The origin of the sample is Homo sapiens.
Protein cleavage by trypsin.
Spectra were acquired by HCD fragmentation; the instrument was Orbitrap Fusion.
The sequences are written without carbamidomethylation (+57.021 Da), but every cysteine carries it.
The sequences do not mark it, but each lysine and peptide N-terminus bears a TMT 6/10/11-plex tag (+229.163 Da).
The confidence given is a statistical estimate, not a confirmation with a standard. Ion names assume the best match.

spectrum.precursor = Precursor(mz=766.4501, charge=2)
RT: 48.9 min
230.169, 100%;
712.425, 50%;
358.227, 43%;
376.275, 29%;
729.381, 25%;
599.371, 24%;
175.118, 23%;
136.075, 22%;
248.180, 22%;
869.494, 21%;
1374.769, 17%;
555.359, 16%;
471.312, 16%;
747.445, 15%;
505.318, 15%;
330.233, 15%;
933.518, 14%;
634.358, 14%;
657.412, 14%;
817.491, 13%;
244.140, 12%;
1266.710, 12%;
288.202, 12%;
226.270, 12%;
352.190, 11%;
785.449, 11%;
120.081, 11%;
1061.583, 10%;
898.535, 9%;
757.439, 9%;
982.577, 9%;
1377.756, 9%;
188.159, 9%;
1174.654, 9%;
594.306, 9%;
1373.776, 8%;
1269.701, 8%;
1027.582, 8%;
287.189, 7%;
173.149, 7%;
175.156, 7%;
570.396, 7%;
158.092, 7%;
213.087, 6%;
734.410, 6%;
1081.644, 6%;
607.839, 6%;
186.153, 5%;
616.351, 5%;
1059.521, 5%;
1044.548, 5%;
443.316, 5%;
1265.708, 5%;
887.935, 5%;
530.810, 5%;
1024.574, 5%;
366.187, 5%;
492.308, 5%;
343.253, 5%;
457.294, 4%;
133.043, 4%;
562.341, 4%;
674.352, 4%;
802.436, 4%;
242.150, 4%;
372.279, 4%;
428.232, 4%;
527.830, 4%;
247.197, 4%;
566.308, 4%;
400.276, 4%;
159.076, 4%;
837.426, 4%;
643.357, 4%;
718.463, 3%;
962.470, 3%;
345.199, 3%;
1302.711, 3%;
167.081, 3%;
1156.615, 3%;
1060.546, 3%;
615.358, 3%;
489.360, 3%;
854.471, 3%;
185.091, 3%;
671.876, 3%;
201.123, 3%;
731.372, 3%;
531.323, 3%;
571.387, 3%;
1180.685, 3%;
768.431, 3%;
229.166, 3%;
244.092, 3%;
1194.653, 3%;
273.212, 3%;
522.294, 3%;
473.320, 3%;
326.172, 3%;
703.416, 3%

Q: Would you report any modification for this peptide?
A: No, nothing to report.

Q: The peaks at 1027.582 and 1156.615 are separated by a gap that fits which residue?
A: The difference is 129.033, which corresponds to glutamate (E), residue mass 129.043.

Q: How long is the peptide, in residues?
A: The peptide is 8 residues long.

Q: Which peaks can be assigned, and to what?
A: 230.17 is intact tag, 330.23 is a1, 358.23 is b1, 376.28 is y1, 428.23 is internal-IQW, 443.32 is a2, 471.31 is b2, 505.32 is y2, 522.29 is y6-H2O++, 599.37 is b3, 616.35 is y3-H2O, 634.36 is y3, 747.45 is y4, 757.44 is prec-H2O++, 768.43 is b4-NH3, 785.45 is b4, 898.54 is b5, 933.52 is y5, 1027.58 is b6, 1044.55 is y6-NH3, 1061.58 is y6, 1156.62 is b7, 1174.65 is y7

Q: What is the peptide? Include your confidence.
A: QIQWLEEK (almost certain)